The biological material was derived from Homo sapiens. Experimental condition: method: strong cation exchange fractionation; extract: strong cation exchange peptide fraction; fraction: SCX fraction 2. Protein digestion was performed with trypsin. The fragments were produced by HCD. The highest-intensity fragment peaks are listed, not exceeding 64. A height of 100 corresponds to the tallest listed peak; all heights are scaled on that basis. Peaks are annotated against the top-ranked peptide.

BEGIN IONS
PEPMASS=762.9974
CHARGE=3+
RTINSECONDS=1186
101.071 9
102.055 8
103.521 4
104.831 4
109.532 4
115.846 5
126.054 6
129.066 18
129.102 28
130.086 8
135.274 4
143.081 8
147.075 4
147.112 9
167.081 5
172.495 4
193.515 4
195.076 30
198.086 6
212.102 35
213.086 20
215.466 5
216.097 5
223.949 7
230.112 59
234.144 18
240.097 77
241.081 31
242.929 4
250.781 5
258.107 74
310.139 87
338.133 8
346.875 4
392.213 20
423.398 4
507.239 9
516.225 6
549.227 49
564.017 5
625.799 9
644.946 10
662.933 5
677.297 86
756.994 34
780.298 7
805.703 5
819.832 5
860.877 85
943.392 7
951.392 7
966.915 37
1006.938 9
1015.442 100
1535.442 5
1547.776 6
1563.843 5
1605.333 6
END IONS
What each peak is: y1 = 147.112, y2 = 234.144, y4 = 392.213, y5 = 507.239, y11^2 = 625.799, y15^2 = 860.877, y17^2 = 966.915, y17^3 = 644.946, y18^2 = 1015.442, y18^3 = 677.297, b2 = 258.107, y1-18 = 129.102, y1-17 = 130.086, y18-17^2 = 1006.938, b2-18 = 240.097, b2-17 = 241.081, b3-17 = 338.133, b5-18 = 549.227, a1 = 101.071, a2 = 230.112, parent-18^3 = 756.994, int PD = 213.086, int PPD = 310.139, Imm-E = 102.055
ID: QEPPDPEEDKEENKDDSASK
Est. probability: 0.90
Other contenders: n/a
PTMs: none | Formula: C92H143N25O43 | Monoisotopic mass: 2285.9772 Da | Mass error: -3.0 ppm | Matched intensity: 78% | Backbone bonds with an ion: 8 of 19 | Protein match: Methyl-CpG-binding domain protein 1 (MBD1, Q9UIS9) | Organism: Homo sapiens | Precursor neutral mass: 2285.970 Da